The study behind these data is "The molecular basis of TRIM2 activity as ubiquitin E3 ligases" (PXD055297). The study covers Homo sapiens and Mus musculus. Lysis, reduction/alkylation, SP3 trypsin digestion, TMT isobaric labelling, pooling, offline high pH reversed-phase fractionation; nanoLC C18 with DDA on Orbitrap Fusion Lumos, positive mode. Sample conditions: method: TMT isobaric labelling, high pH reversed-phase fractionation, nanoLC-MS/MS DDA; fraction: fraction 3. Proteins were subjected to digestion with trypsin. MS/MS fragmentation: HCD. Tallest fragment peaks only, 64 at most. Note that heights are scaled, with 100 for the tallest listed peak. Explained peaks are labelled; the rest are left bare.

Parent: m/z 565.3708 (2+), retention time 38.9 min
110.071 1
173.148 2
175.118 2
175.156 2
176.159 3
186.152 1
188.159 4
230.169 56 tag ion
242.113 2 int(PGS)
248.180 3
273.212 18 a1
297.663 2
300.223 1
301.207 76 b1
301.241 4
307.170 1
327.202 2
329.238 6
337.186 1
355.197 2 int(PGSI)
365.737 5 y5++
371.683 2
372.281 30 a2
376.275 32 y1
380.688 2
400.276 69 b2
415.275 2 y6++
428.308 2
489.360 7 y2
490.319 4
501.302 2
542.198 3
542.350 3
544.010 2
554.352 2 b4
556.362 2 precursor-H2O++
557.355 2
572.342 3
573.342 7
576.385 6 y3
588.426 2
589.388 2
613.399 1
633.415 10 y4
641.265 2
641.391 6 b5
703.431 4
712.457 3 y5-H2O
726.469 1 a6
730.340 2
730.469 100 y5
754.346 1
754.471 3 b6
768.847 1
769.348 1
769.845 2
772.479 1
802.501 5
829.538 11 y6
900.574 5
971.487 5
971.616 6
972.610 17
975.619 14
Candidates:
#1 [+229.1629]-AVPGSIK[+229.1629] (confidence 65%)
#2 [+229.1629]-AVPGSLK[+229.1629] (confidence 30%)
The I/L forms fit the peaks equally well.
Observed mass: 1128.727 Da